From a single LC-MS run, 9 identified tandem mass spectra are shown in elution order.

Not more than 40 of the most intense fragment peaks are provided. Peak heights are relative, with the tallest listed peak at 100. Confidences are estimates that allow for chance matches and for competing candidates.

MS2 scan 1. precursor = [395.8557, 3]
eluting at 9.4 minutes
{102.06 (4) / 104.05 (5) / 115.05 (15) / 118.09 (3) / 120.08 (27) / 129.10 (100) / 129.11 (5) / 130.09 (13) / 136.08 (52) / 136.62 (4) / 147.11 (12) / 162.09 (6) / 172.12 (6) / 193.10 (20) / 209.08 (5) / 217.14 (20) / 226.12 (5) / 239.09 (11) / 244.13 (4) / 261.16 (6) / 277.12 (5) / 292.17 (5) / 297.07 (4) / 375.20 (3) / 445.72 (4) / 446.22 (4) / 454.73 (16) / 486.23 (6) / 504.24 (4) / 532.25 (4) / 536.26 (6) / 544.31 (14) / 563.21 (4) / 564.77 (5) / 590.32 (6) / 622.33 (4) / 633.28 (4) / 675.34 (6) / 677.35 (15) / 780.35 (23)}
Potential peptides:
1. GGYKFEENNK, near certain, 99%
Monoisotopic mass: 1184.5462 Da
Mass error: -0.8 ppm
Bond coverage: 9 of 9
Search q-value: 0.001
From protein: Penicillin-binding protein 1A (CD630_07810, Q189X7)
Fragment ions: 102.06 = imm(E) | 115.05 = b2 | 120.08 = imm(F) | 129.10 = y1-H2O | 130.09 = y1-NH3 | 136.08 = imm(Y) | 147.11 = y1 | 244.13 = y2-NH3 | 261.16 = y2 | 277.12 = int(FE) | 292.17 = int(YK) | 375.20 = y3 | 445.72 = y7-H2O(2+) | 446.22 = y7-NH3(2+) | 454.73 = y7(2+) | 486.23 = y4-H2O | 504.24 = y4 | 536.26 = y8(2+) | 564.77 = y9(2+) | 633.28 = y5 | 780.35 = y6

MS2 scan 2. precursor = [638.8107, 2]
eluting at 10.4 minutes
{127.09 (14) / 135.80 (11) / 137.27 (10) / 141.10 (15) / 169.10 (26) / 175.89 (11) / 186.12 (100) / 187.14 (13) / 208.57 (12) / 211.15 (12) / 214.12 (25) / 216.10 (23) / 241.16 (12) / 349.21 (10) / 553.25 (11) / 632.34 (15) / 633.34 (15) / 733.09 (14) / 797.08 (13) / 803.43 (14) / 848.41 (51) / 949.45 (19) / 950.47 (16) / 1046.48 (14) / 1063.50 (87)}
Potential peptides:
1. NVNTSEETLNR, very likely, 90%
Monoisotopic mass: 1275.6055 Da
Mass error: +1.0 ppm
Bond coverage: 4 of 10
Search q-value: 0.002
From protein: Diadenylate cyclase (dacA, Q18CK0)
Fragment ions: 186.12 = a2 | 214.12 = b2 | 216.10 = int(NT) | 632.34 = y5 | 848.41 = y7 | 949.45 = y8 | 1046.48 = y9-NH3 | 1063.50 = y9

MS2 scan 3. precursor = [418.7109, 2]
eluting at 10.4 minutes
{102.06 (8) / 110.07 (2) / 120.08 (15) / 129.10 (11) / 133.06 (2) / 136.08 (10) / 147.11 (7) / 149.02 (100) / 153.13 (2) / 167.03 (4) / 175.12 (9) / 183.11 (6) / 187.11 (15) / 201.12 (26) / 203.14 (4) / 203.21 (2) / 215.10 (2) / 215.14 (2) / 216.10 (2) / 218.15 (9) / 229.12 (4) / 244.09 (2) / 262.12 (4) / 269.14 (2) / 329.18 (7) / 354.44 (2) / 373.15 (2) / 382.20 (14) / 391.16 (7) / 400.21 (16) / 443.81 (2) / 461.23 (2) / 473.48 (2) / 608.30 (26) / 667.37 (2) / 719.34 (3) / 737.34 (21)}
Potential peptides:
1. VEFNEAK, near certain, 99%
Monoisotopic mass: 835.4076 Da
Mass error: -0.4 ppm
Bond coverage: 5 of 6
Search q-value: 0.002
From protein: Sporulation protein (CD630_27170, Q183F0)
Fragment ions: 102.06 = imm(E) | 120.08 = imm(F) | 129.10 = y1-H2O | 147.11 = y1 | 201.12 = a2 | 218.15 = y2 | 229.12 = b2 | 329.18 = y3-H2O | 391.16 = int(EFN) | 461.23 = y4 | 608.30 = y5 | 719.34 = y6-H2O | 737.34 = y6

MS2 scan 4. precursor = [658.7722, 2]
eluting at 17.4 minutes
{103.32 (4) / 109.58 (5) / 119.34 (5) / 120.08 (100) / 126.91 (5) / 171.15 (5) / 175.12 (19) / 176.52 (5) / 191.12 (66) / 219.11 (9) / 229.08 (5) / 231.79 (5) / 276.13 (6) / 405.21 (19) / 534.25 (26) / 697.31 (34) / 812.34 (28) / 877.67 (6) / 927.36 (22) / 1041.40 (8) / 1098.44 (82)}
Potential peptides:
1. AFGNDDYETER, near certain, 99%
Monoisotopic mass: 1315.5317 Da
Mass error: -1.4 ppm
Bond coverage: 8 of 10
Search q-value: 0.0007
From protein: ABC-type transport system, multidrug-family ATP-binding/permease protein (CD630_28180, Q183Q4)
Fragment ions: 120.08 = imm(F) | 175.12 = y1 | 191.12 = a2 | 219.11 = b2 | 276.13 = b3 | 405.21 = y3 | 534.25 = y4 | 697.31 = y5 | 812.34 = y6 | 927.36 = y7 | 1041.40 = y8 | 1098.44 = y9

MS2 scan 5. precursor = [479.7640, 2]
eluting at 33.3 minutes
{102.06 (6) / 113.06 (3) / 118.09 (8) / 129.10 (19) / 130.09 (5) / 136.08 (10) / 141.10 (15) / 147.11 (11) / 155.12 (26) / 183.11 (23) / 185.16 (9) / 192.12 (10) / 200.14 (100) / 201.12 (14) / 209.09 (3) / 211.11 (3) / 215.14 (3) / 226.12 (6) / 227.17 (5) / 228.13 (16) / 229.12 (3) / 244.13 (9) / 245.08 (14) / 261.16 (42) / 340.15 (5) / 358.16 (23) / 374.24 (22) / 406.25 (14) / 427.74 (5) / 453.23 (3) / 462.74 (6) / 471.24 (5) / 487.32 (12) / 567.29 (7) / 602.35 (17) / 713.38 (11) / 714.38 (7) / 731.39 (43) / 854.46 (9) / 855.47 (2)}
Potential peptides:
1. NIEDIINK, near certain, 99%
Monoisotopic mass: 957.5131 Da
Mass error: +0.4 ppm
Bond coverage: 6 of 7
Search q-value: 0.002
From protein: Copper transporter (CD630_12160, Q18B78)
Fragment ions: 102.06 = imm(E) | 129.10 = y1-H2O | 130.09 = y1-NH3 | 147.11 = y1 | 200.14 = a2 | 201.12 = int(DI-CO) | 211.11 = b2-NH3 | 227.17 = int(II) | 228.13 = b2 | 229.12 = int(DI) | 244.13 = y2-NH3 | 245.08 = int(ED) | 261.16 = y2 | 340.15 = b3-NH3 | 358.16 = int(IED) | 374.24 = y3 | 487.32 = y4 | 602.35 = y5 | 713.38 = y6-H2O | 731.39 = y6

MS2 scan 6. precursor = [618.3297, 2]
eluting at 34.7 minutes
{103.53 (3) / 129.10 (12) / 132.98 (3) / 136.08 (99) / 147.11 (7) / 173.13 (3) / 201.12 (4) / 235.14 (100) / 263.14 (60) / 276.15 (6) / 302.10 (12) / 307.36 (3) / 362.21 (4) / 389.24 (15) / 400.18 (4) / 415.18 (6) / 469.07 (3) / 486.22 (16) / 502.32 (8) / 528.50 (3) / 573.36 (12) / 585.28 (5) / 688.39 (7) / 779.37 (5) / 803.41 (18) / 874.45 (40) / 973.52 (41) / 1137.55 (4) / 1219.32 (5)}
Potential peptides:
1. VYVADDALLEK, near certain, 99%
Monoisotopic mass: 1234.6445 Da
Mass error: +0.3 ppm
Bond coverage: 9 of 10
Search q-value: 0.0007
From protein: Alpha-subunit of electron transfer flavoprotein (etfA1, Q188I8)
Fragment ions: 129.10 = y1-H2O | 136.08 = imm(Y) | 147.11 = y1 | 235.14 = a2 | 263.14 = b2 | 276.15 = y2 | 302.10 = int(ADD) | 362.21 = b3 | 389.24 = y3 | 415.18 = int(DDAL) | 502.32 = y4 | 573.36 = y5 | 688.39 = y6 | 803.41 = y7 | 874.45 = y8 | 973.52 = y9

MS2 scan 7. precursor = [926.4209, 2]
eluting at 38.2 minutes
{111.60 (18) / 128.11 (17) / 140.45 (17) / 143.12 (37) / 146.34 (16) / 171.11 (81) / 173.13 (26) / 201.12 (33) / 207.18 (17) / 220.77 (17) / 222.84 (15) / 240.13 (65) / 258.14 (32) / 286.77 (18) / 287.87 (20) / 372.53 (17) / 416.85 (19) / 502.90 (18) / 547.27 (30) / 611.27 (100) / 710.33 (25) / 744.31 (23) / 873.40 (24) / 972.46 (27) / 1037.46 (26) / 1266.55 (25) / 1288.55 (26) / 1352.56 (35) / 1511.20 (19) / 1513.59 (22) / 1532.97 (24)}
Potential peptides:
1. GLSLESNDYYVSM[+15.9949]TEK, very likely, 90%
Monoisotopic mass: 1850.8244 Da
Mass error: +1.5 ppm
Bond coverage: 6 of 15
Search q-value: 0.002
From protein: Multidrug efflux pump (CD630_24070, Q181Y9)
Fragment ions: 143.12 = a2 | 171.11 = b2 | 173.13 = int(LS-CO) | 201.12 = int(LS) | 240.13 = b3-H2O | 258.14 = b3 | 547.27 = y5-CH4SO | 611.27 = y5 | 710.33 = y6 | 873.40 = y7 | 972.46 = y8-CH4SO | 1352.56 = y11

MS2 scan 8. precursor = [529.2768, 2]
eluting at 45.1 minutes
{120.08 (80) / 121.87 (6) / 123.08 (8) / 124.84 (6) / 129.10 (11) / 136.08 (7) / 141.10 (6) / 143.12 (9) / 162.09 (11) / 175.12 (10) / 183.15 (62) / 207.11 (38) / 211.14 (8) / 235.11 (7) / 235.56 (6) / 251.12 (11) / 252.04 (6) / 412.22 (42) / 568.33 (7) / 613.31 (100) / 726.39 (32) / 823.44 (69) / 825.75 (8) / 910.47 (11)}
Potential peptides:
1. FSPIQFYR, near certain, 99%
Monoisotopic mass: 1056.5393 Da
Mass error: -0.2 ppm
Bond coverage: 5 of 7
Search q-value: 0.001
From protein: Protein DltD (dltD, Q183U1)
Fragment ions: 120.08 = imm(F) | 136.08 = imm(Y) | 175.12 = y1 | 183.15 = int(PI-CO) | 207.11 = a2 | 211.14 = int(PI) | 235.11 = b2 | 412.22 = y6(2+) | 613.31 = y4 | 726.39 = y5 | 823.44 = y6 | 910.47 = y7

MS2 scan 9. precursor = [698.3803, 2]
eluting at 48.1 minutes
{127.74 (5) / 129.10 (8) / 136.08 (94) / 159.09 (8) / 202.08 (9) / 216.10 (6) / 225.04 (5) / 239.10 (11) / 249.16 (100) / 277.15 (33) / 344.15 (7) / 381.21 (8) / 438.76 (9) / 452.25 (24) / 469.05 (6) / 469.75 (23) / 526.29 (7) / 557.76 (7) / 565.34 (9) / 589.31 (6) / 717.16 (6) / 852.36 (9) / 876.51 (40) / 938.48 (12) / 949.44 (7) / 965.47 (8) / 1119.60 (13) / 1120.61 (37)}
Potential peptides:
1. YIENPTLIASFK, very likely, 90%
Monoisotopic mass: 1394.7446 Da
Mass error: +1.1 ppm
Bond coverage: 5 of 11
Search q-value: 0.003
From protein: ABC-type transport system, iron-family permease (CD630_35260, Q181C5)
Fragment ions: 129.10 = y1-H2O | 136.08 = imm(Y) | 249.16 = a2 | 277.15 = b2 | 381.21 = y3 | 438.76 = y8(2+) | 452.25 = y4 | 565.34 = y5 | 876.51 = y8 | 1119.60 = y10

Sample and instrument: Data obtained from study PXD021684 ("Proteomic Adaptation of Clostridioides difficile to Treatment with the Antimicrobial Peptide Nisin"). Sample from Clostridioides difficile 630. The study follows the proteome of Clostridioides difficile 630Δerm adapting to a sublethal dose of the antimicrobial peptide nisin. Cultures in three biological replicates were sampled before treatment and 90 and 180 min after nisin addition. Cytosolic and membrane-enriched fractions were analysed separately by gel-based LC-MS/MS. Experimental condition: strain: 630Δerm; genotype: wild type; material: cells; medium: brain heart infusion; treatment: none (control, before nisin); time: 0 min; extract: membrane fraction; method: Q Exactive, top10 DDA. Protease for the digest: trypsin. Fragmented by HCD.